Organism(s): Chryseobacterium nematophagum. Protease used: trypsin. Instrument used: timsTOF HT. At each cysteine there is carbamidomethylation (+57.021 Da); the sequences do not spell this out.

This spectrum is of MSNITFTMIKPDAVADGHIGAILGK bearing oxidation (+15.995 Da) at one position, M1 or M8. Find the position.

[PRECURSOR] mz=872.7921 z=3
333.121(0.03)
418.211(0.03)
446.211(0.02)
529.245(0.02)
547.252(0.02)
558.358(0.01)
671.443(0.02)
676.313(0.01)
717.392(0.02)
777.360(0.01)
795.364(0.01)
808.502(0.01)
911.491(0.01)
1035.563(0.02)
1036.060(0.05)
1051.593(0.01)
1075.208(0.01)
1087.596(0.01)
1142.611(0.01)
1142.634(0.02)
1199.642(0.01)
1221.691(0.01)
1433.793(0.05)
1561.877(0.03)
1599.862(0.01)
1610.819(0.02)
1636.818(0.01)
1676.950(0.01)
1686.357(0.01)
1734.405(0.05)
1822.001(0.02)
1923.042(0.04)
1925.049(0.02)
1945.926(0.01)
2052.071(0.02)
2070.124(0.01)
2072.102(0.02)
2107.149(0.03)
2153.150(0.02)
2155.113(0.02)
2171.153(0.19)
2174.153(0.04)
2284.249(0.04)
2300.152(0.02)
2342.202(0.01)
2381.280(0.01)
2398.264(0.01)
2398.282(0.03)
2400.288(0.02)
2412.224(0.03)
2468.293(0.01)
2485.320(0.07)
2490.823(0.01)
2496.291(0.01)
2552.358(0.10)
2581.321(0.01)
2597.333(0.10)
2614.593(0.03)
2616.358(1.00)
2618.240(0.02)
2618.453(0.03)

Agreement with y_19 at 1923.042, y_21 at 2171.153 and y_24 at 2485.320 is found for M8 but not for M1. M8 bears the modification, and the peptide is MSNITFTM(+15.99)IKPDAVADGHIGAILGK.

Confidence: 0.99
Fragment assignments: 333.121 b_3, 418.211 a_4, 446.211 b_4, 529.245 b_5-H2O, 547.252 b_5, 558.358 y_6, 671.443 y_7, 676.313 b_6-H2O, 717.392 y_15²⁺, 777.360 b_7-H2O, 795.364 b_7, 808.502 y_8, 911.491 y_18²⁺, 1035.563 y_20²⁺, 1036.060 y_20²⁺ M+1, 1051.593 y_11, 1142.611 y_22²⁺, 1199.642 y_23²⁺, 1221.691 y_13, 1433.793 y_15, 1561.877 y_16, 1636.818 b_15, 1822.001 y_18, 1923.042 y_19, 1945.926 b_18, 2052.071 y_20-H2O, 2070.124 y_20, 2107.149 y_21-CH4SO, 2153.150 y_21-H2O, 2171.153 y_21, 2284.249 y_22, 2300.152 b_22, 2381.280 y_23-NH3, 2398.282 y_23, 2468.293 y_24-NH3, 2485.320 y_24, 2616.358 precursor